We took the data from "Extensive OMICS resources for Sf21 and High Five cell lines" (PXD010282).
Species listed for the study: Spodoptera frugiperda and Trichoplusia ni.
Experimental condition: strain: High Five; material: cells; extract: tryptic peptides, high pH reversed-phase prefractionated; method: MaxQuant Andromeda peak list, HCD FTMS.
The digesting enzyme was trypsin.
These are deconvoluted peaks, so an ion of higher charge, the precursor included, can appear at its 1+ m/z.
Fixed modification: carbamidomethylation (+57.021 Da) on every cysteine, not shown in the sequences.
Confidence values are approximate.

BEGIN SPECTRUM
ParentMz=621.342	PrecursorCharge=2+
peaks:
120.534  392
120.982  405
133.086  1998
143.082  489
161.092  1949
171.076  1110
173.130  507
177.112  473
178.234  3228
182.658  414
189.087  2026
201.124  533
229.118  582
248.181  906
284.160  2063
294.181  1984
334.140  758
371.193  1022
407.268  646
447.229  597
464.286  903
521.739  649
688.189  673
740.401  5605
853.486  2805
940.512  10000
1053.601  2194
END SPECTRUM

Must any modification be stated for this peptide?
No, none to report.

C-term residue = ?
It is lysine (K).

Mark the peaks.
a(2) = 161.092; b(2)-H2O = 171.076; internal LS-CO = 173.130; b(2) = 189.087; internal LS = 201.124; b(3)-H2O = 284.160; y(2) = 294.181; internal FEG = 334.140; b(4)-H2O = 371.193; y(3) = 407.268; y(4) = 464.286; y(6) = 740.401; y(7) = 853.486; y(8) = 940.512; y(9) = 1053.601

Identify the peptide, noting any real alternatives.
#1 STLSIFEGIFK: 99%

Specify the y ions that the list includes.
y2, y3, y4, y6, y7, y8 and y9.

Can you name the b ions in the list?
b2.